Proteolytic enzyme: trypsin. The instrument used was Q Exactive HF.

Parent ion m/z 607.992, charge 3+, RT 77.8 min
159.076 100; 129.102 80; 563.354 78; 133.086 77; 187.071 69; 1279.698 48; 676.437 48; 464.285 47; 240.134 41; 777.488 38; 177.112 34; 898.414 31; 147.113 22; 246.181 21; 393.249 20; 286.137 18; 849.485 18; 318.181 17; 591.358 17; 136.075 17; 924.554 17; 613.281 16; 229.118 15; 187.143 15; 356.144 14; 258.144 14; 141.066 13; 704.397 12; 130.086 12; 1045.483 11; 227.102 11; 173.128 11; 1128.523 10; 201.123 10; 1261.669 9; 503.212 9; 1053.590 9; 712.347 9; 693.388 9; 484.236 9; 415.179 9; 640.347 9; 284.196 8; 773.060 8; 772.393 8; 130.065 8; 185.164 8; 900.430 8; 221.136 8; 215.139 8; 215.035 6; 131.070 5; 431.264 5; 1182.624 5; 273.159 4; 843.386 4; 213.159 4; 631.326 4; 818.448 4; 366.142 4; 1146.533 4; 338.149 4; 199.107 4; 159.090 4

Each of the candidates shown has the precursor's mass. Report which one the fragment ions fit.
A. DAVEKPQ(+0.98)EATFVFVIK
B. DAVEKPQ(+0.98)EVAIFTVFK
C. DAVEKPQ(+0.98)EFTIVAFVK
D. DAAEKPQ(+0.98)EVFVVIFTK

C, DAVEKPQ(+0.98)EFTIVAFVK. Matched b and y ions per candidate: 12 for A, 13 for B, 19 for C and 3 for D.

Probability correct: 98%
Labelled peaks:
147.11,y1
246.18,y2
393.25,y3
464.29,y4
563.35,y5
676.44,y6
777.49,y7
924.55,y8
1053.59,y9
1279.70,y11
640.35,y11^2+
704.40,y12^2+
818.45,y14^2+
187.07,b2
286.14,b3
415.18,b4
898.41,b8
1045.48,b9
1146.53,b10
129.10,y1-H2O
130.09,y1-NH3
1261.67,y11-H2O
1128.52,b10-H2O
159.08,a2
258.14,a3
185.16,int. IV-CO
187.14,int. TI-CO
199.11,int. PQ(+0.98)-CO
201.12,int. VE-CO
213.16,int. IV
215.14,int. TI
227.10,int. PQ(+0.98)
229.12,int. VE
284.20,int. IVA
318.18,int. VAF
356.14,int. PQ(+0.98)E
431.26,int. IVAF
484.24,int. EKPQ(+0.98)
503.21,int. PQ(+0.98)EF